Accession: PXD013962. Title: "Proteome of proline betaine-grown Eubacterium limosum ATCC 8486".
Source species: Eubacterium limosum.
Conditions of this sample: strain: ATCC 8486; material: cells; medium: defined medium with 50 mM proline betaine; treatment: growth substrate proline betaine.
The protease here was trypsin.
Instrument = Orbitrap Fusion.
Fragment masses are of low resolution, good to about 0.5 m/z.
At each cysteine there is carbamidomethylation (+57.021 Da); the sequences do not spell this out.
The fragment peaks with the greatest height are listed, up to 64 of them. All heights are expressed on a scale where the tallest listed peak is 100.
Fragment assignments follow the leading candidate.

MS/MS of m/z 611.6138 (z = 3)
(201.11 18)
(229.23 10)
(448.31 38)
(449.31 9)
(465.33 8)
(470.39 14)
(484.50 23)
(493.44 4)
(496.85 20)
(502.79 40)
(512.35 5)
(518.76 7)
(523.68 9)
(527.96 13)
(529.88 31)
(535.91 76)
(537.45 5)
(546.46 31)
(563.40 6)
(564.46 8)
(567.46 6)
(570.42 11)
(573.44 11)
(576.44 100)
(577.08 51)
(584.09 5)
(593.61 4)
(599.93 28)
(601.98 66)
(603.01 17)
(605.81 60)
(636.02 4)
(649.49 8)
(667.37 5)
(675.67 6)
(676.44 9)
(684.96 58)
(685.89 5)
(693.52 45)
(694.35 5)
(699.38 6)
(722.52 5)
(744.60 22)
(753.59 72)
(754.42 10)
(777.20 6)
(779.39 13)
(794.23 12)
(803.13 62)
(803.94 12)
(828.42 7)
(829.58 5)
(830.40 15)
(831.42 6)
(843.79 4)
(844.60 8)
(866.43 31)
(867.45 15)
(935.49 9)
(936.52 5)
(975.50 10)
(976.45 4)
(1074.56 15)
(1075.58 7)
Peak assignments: [(201.11, "a2"), (229.23, "b2"), (448.31, "y4"), (449.31, "y4 M+1"), (465.33, "b4"), (484.50, "b8 2+"), (493.44, "y9-H2O 2+"), (518.76, "b9-H2O 2+"), (527.96, "b9 2+"), (535.91, "y14 3+"), (563.40, "y5"), (573.44, "y15 3+"), (605.81, "precursor-H2O 3+"), (636.02, "b11 2+"), (649.49, "y11 2+"), (667.37, "b6"), (684.96, "y12 2+"), (693.52, "b12 2+"), (753.59, "y13 2+"), (779.39, "y7"), (803.13, "y14 2+"), (830.40, "b7"), (831.42, "b7 M+1"), (866.43, "y8"), (867.45, "y8 M+1")]
Potential peptides: {"DIVHAMYHSSEDGPFK": 0.99}
Precursor mass error: -0.2 ppm | Cleavages seen: 11 of 15 | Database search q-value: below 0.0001 | Observed mass: 1831.820 Da | Order not shown by the fragments: S10-E11, G13-K16